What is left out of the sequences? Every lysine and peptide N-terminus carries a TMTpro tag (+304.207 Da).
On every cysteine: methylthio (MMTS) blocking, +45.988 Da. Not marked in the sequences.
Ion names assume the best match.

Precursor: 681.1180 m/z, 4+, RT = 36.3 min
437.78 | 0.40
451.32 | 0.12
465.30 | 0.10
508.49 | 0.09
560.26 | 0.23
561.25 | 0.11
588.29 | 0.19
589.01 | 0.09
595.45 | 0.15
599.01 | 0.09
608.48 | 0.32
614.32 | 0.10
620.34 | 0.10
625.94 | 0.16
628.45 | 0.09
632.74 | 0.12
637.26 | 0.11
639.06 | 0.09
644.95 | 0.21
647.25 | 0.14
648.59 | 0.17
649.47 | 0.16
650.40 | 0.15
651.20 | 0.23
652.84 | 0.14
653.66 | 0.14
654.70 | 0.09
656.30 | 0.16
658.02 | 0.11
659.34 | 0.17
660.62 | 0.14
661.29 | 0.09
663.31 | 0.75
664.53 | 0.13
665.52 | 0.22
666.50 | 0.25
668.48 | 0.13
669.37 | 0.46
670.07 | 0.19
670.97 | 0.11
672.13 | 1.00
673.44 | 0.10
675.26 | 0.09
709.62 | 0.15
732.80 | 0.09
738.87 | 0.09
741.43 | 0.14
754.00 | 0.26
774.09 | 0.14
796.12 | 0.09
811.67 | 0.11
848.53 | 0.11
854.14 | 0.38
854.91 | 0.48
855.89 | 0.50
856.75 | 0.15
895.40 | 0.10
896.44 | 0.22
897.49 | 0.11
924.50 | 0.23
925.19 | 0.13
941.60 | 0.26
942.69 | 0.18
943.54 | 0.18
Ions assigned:
* 437.78 = b5^2
* 451.32 = y1
* 508.49 = y2
* 588.29 = b8^2
* 595.45 = y3
* 608.48 = y6^2
* 652.84 = b9^2
* 709.62 = y8^2
* 754.00 = b11^2
* 774.09 = y9^2
* 924.50 = y12^2
Best match: RNPSDVSDESDKSTSGK - very high
Chemical formula: C94[13C]21H192N26[15N]6O42
Calculated mass: 2720.4399 Da
Precursor neutral mass: 2720.443 Da

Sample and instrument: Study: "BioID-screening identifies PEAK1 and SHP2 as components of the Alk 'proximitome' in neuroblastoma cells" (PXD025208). Biological source: Homo sapiens. Streptavidin pull-down of biotinylated proteins, on-bead LysC/trypsin digestion, TMTpro 16-plex labelling, high-pH reversed-phase fractionation into 5 fractions; nanoLC C18 on Orbitrap Fusion Lumos, SPS-MS3 reporter quantitation. Experimental condition: strain: neuroblastoma cell line expressing inducible ALK-BirA*; material: cells; extract: streptavidin pull-down of biotinylated proteins. enzyme=trypsin. Instrument = Orbitrap Fusion Lumos; fragmentation = CID. Expect fragment mass errors of up to 0.5 m/z.